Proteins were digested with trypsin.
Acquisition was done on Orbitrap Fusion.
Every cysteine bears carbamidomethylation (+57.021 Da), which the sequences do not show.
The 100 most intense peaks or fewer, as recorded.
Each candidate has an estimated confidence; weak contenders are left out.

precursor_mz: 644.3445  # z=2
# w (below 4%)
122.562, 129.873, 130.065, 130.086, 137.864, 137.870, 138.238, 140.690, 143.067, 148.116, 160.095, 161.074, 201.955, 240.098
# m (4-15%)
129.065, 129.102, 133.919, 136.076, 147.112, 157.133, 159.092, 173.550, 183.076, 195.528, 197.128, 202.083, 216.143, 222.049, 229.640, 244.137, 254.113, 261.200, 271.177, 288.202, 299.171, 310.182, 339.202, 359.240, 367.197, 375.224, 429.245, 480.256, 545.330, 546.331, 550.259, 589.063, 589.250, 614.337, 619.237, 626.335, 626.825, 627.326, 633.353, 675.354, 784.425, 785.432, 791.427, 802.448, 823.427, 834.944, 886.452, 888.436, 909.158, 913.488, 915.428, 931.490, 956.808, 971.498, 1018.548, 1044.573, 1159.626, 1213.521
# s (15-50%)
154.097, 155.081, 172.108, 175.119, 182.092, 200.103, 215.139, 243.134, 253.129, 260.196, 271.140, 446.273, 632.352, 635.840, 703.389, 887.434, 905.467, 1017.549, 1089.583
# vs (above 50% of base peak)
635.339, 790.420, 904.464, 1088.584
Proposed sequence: QAALNSAWSALR (99%)
Modifications: none | Formula: C56H90N18O17 | Calculated mass: 1286.6731 Da | Share of listed intensity explained: 65% | Bonds covered: 11 of 11 | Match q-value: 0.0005 | Observed mass: 1286.674 Da | Order not shown by the fragments: none
Annotated peaks: W immonium 159.092; a2 172.108; y1 175.119; b2-H2O 182.092; b2-NH3 183.076; b2 200.103; NS internal 202.083; b3-H2O 253.129; b3-NH3 254.113; b3 271.140; y2-NH3 271.177; y2 288.202; ALN internal 299.171; y3 359.240; b4-NH3 367.197; y4-NH3 429.245; y4 446.273; b5-H2O 480.256; y5-H2O 614.337; y5 632.352; y5 iso1 633.353; precursor-H2O²⁺ 635.339; precursor-H2O²⁺ iso1 635.840; y6 703.389; y7 790.420; y7 iso1 791.427; y8-H2O 886.452; y8-NH3 887.434; y8-NH3 iso1 888.436; y8 904.464; y8 iso1 905.467; y9 1017.549; y9 iso1 1018.548; y10 1088.584; y10 iso1 1089.583; y11 1159.626